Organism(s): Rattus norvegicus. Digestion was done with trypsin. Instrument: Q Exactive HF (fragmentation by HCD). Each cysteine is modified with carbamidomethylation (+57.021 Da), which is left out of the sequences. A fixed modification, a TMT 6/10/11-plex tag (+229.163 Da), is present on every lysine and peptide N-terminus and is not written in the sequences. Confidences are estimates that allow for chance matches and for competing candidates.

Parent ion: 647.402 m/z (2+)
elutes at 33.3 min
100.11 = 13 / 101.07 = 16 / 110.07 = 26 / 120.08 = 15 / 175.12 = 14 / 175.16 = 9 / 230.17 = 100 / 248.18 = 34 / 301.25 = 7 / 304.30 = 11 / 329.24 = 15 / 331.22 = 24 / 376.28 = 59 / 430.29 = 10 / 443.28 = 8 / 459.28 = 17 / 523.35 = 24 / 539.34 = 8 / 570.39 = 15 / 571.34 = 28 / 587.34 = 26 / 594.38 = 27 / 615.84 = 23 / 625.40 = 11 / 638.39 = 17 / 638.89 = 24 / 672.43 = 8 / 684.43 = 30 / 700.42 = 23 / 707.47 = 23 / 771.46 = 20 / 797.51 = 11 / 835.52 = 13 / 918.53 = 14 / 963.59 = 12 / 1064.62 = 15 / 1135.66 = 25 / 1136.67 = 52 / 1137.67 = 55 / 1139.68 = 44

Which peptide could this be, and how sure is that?
TQQLAFK
How sure: 99%

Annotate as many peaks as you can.
m/z 101.07: imm. Q
m/z 120.08: imm. F
m/z 230.17: whole tag
m/z 331.22: b1
m/z 376.28: y1
m/z 459.28: b2
m/z 523.35: y2
m/z 587.34: b3
m/z 594.38: y3
m/z 638.39: p-H2O^2
m/z 638.89: p-NH3^2
m/z 672.43: a4
m/z 700.42: b4
m/z 707.47: y4
m/z 771.46: b5
m/z 835.52: y5
m/z 918.53: b6
m/z 963.59: y6